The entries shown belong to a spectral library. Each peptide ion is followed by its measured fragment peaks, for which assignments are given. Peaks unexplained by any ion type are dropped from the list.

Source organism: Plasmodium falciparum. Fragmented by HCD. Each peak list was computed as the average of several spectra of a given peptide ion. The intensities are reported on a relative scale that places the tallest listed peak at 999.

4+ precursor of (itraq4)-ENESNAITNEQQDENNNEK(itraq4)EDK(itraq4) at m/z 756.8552
101.071 65 imm(Q)
102.055 88 imm(E)
145.108 83 cleaved tag
216.099 135 internal-TN
226.083 80 internal-NE-H2O
229.094 78 internal-NN
244.094 142 internal-NE
291.215 561 y1
345.142 88 internal-TNE
406.242 96 y2
517.239 137 b3
535.286 61 y3
586.259 86 b4-H2O
604.270 125 b4
639.833 88 y8++
695.351 77 y9-H2O++
695.847 88 y9-NH3++
700.301 82 b5-H2O
704.353 154 y9++
718.314 536 b5
761.359 102 a6
761.867 216 y10++
789.352 999 b6
807.484 61 y4
816.888 105 y11-H2O++
817.387 163 y11-NH3++
825.898 100 y11++
826.400 129 y11++ isotope
880.919 72 y12-H2O++
881.416 174 y12-NH3++
889.929 73 y12++
902.436 194 b7
945.941 106 y13-NH3++
985.475 60 b8-H2O
1011.472 66 y14++
1053.482 96 y15-NH3++
1061.994 110 y15++
Assignment confidence: 99%

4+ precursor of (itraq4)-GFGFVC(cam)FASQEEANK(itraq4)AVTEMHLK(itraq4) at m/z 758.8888
110.071 480 imm(H)
133.043 330 imm(C(cam))
145.108 281 cleaved tag
173.128 66 internal-VT-CO
201.124 77 internal-VT
216.098 88 internal-SQ
271.183 114 y3++
291.215 999 y1
336.703 44 y4++
404.300 469 y2
406.222 147 b3
525.294 186 a4
541.360 189 y3
553.291 516 b4
624.366 55 a5
652.359 411 b5
672.399 106 y4
765.439 86 y11++
812.390 267 b6
829.961 79 y12++
902.485 122 y6
959.456 63 b7
1002.030 154 y15++
1072.597 57 y8
Assignment confidence: 99%

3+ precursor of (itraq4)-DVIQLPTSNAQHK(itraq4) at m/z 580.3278
110.071 264 imm(H)
145.109 226 cleaved tag
260.136 189 b1
291.215 849 y1
331.208 97 a2
359.204 226 b2
410.263 96 y2-H2O
428.273 504 y2
465.249 106 y7++
472.289 287 b3
504.769 102 y8-H2O++
505.264 94 y8-NH3++
513.775 277 y8++
538.321 74 y3-H2O
539.304 150 y3-NH3
570.317 77 y9++
572.353 88 a4
574.322 282 precursor-H2O+++
600.347 999 b4
625.832 85 y10-NH3++
627.371 161 y4
713.433 301 b5
741.413 83 y5
828.441 126 y6
929.489 82 y7
1026.539 95 y8
Assignment confidence: 99%

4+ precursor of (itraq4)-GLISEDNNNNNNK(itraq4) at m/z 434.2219
102.055 187 imm(E)
145.109 234 cleaved tag
174.134 63 a1
189.088 74 internal-SE-CO
199.072 103 internal-SE-H2O
202.130 323 b1
217.083 92 internal-SE
229.094 118 internal-NN
230.078 94 internal-DN
287.221 373 a2
291.216 621 y1
315.216 999 b2
388.233 161 y2-NH3
400.306 204 a3
405.260 344 y2
428.301 451 b3
497.323 369 b4-H2O
502.277 100 y3-NH3
515.333 94 b4
519.304 130 y3
616.321 64 y4-NH3
633.347 47 y4
759.405 49 b6
Assignment confidence: 99%

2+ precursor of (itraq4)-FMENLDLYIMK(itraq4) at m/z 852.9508
136.076 282 imm(Y)
145.108 544 cleaved tag
201.124 40 internal-LD-CO
228.134 75 internal-NL
229.119 59 internal-LD
244.093 38 internal-EN
249.160 48 internal-LY-CO
264.183 161 a1
277.155 69 internal-LY
291.215 913 y1
292.178 441 b1
342.203 36 internal-LDL
343.162 55 internal-NLD
375.134 39 internal-MEN
392.182 75 internal-DLY
395.224 37 a2
422.256 999 y2
423.219 157 b2
456.246 38 internal-NLDL
472.204 33 internal-ENLD
505.266 33 internal-LDLY
524.268 92 a3
535.340 479 y3
552.262 385 b3
638.310 62 a4
666.304 475 b4
698.404 399 y4
751.394 70 a5
779.389 202 b5
811.489 358 y5
844.444 153 precursor-NH3++
877.390 68 b6-NH3
894.416 698 b6
926.516 258 y6
990.480 37 b7-NH3
1007.500 318 b7
1039.600 112 y7
1142.567 39 a8
1153.646 133 y8
1170.563 135 b8
1282.683 114 y9
1413.724 98 y10
Assignment confidence: 99%

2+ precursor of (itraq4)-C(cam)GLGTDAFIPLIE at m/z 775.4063
133.043 36 imm(C(cam))
145.108 132 cleaved tag
148.061 104 y1
183.149 701 internal-IP-CO
199.181 87 internal-LI-CO
211.144 999 internal-IP
227.176 90 internal-LI
228.134 39 internal-GLG
243.134 49 y2-H2O
261.145 446 y2
305.140 89 b1
324.228 237 internal-IPL
362.161 39 b2
447.252 83 a3
471.282 388 y4
475.246 188 b3
532.268 84 b4
615.306 47 b5-H2O
633.315 73 b5
730.333 39 b6-H2O
748.343 620 b6
791.385 47 a7
801.369 35 b7-H2O
819.380 747 b7
938.453 257 a8
948.435 38 b8-H2O
966.448 824 b8
1051.536 43 a9
1079.532 350 b9
Assignment confidence: 99%